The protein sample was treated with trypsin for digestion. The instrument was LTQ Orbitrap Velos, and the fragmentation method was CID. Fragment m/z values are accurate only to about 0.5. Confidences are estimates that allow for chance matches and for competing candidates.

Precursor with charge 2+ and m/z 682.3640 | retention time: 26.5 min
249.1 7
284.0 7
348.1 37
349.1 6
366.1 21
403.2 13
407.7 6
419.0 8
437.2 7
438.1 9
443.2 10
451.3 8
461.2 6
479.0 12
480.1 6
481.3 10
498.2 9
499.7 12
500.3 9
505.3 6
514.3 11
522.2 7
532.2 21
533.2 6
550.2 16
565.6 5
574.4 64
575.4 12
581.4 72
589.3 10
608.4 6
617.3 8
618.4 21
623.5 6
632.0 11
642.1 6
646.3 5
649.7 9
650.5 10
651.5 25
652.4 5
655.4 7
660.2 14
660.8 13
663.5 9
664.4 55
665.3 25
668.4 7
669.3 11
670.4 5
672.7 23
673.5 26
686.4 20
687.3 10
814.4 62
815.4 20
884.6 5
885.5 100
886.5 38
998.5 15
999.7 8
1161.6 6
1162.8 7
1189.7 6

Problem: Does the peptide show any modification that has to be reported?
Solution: None.

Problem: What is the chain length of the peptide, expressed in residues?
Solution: 12 residues.

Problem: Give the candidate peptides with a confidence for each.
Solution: TTYIAKPGEVER, 0.99

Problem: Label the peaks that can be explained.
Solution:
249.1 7 ?
284.0 7 ?
348.1 37 b3-18
349.1 6 ?
366.1 21 b3
403.2 13 y3
407.7 6 ?
419.0 8 ?
437.2 7 ?
438.1 9 ?
443.2 10 y8^2
451.3 8 a4
461.2 6 b4-18
479.0 12 ?
480.1 6 ?
481.3 10 b9^2
498.2 9 ?
499.7 12 y9^2
500.3 9 ?
505.3 6 ?
514.3 11 y4-18
522.2 7 a5
532.2 21 y4 or b5-18
533.2 6 ?
550.2 16 b5
565.6 5 ?
574.4 64 ?
575.4 12 ?
581.4 72 y10^2
589.3 10 y5
608.4 6 ?
617.3 8 ?
618.4 21 ?
623.5 6 ?
632.0 11 y11^2
642.1 6 ?
646.3 5 ?
649.7 9 ?
650.5 10 ?
651.5 25 ?
652.4 5 ?
655.4 7 ?
660.2 14 ?
660.8 13 ?
663.5 9 ?
664.4 55 ?
665.3 25 ?
668.4 7 y6-18
669.3 11 ?
670.4 5 ?
672.7 23 ?
673.5 26 precursor-18^2
686.4 20 y6
687.3 10 y6 13C
814.4 62 y7
815.4 20 ?
884.6 5 ?
885.5 100 y8
886.5 38 y8 13C
998.5 15 y9
999.7 8 y9 13C
1161.6 6 ?
1162.8 7 ?
1189.7 6 b11

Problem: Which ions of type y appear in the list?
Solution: y3, y5, y6, y7, y8, y9, y10 and y11.